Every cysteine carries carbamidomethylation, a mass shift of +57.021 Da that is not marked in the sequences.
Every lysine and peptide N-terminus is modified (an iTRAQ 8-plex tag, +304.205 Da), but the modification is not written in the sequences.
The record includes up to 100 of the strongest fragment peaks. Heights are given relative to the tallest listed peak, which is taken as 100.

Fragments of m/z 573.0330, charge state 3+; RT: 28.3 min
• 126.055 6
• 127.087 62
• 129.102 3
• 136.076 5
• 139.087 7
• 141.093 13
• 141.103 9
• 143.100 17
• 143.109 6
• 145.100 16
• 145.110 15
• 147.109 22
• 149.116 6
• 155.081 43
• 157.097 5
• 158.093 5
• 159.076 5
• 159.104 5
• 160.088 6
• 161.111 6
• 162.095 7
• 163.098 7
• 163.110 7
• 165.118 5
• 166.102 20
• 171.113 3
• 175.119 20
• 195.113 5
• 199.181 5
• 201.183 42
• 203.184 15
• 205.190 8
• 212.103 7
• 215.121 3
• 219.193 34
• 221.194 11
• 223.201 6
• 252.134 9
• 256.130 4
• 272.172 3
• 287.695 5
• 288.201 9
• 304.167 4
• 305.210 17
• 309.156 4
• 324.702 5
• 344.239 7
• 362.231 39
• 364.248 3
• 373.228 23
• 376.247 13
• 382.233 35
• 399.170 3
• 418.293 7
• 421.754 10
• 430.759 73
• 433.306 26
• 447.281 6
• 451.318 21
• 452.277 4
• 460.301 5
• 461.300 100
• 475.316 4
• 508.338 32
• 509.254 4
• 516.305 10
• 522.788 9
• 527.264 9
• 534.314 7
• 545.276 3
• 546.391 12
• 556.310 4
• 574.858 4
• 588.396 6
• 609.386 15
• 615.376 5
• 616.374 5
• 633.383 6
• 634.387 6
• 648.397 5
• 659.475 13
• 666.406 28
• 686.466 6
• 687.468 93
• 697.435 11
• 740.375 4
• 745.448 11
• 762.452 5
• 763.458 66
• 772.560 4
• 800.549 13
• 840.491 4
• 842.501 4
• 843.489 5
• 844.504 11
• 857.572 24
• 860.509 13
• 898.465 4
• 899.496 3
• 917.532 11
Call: GVLLIGPPGTGK (confidence 0.99)
Elemental formula: C65[13C]14H137N19[15N]2O20
Bond coverage: 10 of 11
Organism: Microcystis aeruginosa
Observed mass: 1716.077 Da
Annotation:
* 451.318 = y1
* 508.338 = y2
* 609.386 = y3
* 666.406 = y4
* 763.458 = y5
* 382.233 = y5^2
* 860.509 = y6
* 430.759 = y6^2
* 917.532 = y7
* 362.231 = b1
* 461.300 = b2
* 687.468 = b4
* 800.549 = b5
* 857.572 = b6
* 648.397 = y4-18
* 324.702 = y4-18^2
* 745.448 = y5-18
* 373.228 = y5-18^2
* 842.501 = y6-18
* 843.489 = y6-17
* 421.754 = y6-18^2
* 433.306 = a2
* 546.391 = a3
* 659.475 = a4
* 772.560 = a5
* 127.087 = int. GP-28
* 155.081 = int. GP
* 159.076 = int. GT
* 171.113 = int. IG
* 195.113 = int. PP
* 252.134 = int. GPP
* 256.130 = int. PGT
* 309.156 = int. GPPG
* 305.210 = intact tag

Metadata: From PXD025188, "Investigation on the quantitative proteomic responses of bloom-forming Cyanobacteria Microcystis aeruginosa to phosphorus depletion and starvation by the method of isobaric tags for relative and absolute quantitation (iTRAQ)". The sample was taken from Microcystis aeruginosa. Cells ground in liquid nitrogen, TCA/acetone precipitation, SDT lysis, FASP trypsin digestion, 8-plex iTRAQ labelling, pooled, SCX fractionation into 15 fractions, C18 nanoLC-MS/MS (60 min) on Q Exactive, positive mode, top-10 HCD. The peptides come from proteins digested with trypsin. MS2 spectra: HCD, acquired on Q Exactive HF.